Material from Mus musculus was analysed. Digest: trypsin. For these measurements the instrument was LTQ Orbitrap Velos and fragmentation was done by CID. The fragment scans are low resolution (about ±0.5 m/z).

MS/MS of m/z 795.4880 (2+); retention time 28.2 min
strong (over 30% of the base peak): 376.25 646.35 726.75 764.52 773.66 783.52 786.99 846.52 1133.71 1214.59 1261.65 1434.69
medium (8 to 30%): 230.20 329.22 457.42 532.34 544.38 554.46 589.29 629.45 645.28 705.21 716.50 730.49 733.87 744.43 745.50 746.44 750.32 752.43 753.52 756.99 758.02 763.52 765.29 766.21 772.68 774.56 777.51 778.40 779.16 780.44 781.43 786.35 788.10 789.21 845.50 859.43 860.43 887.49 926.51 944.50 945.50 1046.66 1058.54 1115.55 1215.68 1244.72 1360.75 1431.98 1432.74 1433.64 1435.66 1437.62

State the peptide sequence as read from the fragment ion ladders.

The precursor is at m/z 795.4880, its charge is 2+, and its neutral mass is 1588.961 Da.

With water plus a proton (19.018) as the starting point, the y ladder from the C-terminus reads:
y1 376.25: +357.23 = K(+229.16)
y(n) 532.34: +156.09 = a gap that fits R, or G + V (order open)
y(n) 646.35: +114.01 = N
y(n) 846.52: +200.17 = a gap that fits A + E, or L/I + S, or T + V (order open)
y(n) 945.50: +98.98 = V
y(n) 1046.66: +101.16 = T
y(n) 1133.71: +87.05 = S
y(n) 1261.65: +127.94 = Q
Interval from the last y ion to the full peptide (MH+): 328.32 = V with the terminal +229.16

b fragments, read from the N-terminus, starting with one proton (1.007):
b1 329.22: +328.21 = V with the terminal +229.16
b3 544.38: +215.16 = a gap that fits N + T, or Q + S (order open)
b4 645.28: +100.90 = T
b5 744.43: +99.15 = V
b6 845.50: +101.07 = T
b7 944.50: +99.00 = V
b8 1058.54: +114.04 = N
b9 1115.55: +57.01 = G
b10 1214.59: +99.04 = V
Difference between MH+ less water and the last b ion: 357.37 = K(+229.16)

The spectrum is assigned to [TMT6plex]-VQSTVTVNGVK[TMT6plex], calculated mass 1588.955 Da.

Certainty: firm, 99%
Assignments: 329.22 (b1) | 376.25 (y1) | 532.34 (y3) | 544.38 (b3) | 645.28 (b4) | 646.35 (y4) | 744.43 (b5) | 786.35 (prec-H2O^2) | 845.50 (b6) | 846.52 (y6) | 926.51 (b7-H2O) | 944.50 (b7) | 945.50 (y7) | 1046.66 (y8) | 1058.54 (b8) | 1115.55 (b9) | 1133.71 (y9) | 1214.59 (b10) | 1215.68 (b10 13C) | 1261.65 (y10)